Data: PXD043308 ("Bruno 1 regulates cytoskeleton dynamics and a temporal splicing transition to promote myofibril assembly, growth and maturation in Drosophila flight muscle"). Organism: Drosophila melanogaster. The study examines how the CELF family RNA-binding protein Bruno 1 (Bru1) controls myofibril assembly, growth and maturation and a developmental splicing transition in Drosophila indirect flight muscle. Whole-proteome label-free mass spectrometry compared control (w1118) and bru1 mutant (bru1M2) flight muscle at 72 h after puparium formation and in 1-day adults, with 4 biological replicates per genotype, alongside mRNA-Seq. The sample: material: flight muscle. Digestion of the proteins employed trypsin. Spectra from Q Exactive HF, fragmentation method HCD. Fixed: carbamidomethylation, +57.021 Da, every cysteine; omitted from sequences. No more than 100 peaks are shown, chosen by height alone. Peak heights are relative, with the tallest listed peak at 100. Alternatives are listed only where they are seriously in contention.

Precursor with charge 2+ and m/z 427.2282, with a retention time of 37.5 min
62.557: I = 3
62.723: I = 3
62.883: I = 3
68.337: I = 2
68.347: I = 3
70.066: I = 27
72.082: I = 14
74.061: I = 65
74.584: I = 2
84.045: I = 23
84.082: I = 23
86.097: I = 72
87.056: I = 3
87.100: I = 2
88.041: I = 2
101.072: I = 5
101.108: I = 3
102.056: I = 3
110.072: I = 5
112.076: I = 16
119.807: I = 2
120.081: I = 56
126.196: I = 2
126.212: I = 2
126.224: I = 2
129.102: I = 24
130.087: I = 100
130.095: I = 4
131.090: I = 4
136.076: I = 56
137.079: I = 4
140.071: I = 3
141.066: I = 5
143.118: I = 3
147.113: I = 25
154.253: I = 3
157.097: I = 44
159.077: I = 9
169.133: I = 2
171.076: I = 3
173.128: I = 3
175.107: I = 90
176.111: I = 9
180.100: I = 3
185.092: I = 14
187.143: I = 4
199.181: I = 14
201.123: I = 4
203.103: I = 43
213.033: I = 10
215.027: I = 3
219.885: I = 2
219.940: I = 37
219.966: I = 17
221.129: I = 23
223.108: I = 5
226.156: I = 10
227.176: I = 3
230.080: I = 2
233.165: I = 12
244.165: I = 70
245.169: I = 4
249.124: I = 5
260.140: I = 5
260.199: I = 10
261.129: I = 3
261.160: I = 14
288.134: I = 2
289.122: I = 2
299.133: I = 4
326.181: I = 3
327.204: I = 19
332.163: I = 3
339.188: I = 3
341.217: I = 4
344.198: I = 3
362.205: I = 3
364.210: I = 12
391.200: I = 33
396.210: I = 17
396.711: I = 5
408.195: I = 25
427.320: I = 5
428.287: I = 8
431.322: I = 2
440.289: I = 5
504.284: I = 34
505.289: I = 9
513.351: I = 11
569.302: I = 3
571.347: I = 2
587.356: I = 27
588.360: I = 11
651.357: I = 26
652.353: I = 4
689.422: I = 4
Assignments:
m/z 130.087: y1-NH3
m/z 175.107: a2
m/z 86.097: imm L/I
m/z 244.165: y2
m/z 74.061: a1
m/z 120.081: imm F
m/z 203.103: b2
m/z 504.284: y4
m/z 391.200: y3
m/z 587.356: y5-CH4SO
m/z 70.066: imm P
m/z 651.357: y5
m/z 147.113: y1
m/z 408.195: FIM[Oxidation] internal
m/z 129.102: y1-H2O
m/z 221.129: TF-CO internal
m/z 84.082: imm K-NH3
m/z 327.204: y3-CH4SO
m/z 185.092: b2-H2O
m/z 261.160: FI internal
m/z 233.165: FI-CO internal
m/z 588.360: y5-CH4SO isotope
m/z 226.156: y2-H2O
m/z 505.289: y4 isotope
m/z 176.111: a2 isotope
m/z 440.289: y4-CH4SO
m/z 249.124: TF internal
m/z 245.169: y2 isotope
m/z 131.090: y1-NH3 isotope
m/z 362.205: TFI internal
m/z 326.181: y5^2
m/z 332.163: b3-H2O
m/z 344.198: TFI-H2O internal
m/z 101.108: imm K
m/z 87.100: imm L/I isotope
Peptide: TTFIM[Oxidation]PK
How sure: confident, 99%
Formula: C39H64N8O11S
Mass error: +0.4 ppm
Matched intensity: 67%
Bonds covered: 5 of 6
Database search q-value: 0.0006
Source protein: Bent, isoform F (bt, D1YSG0)
Species: Drosophila melanogaster
Precursor neutral mass: 852.442 Da
Order not fixed by the main ion series: none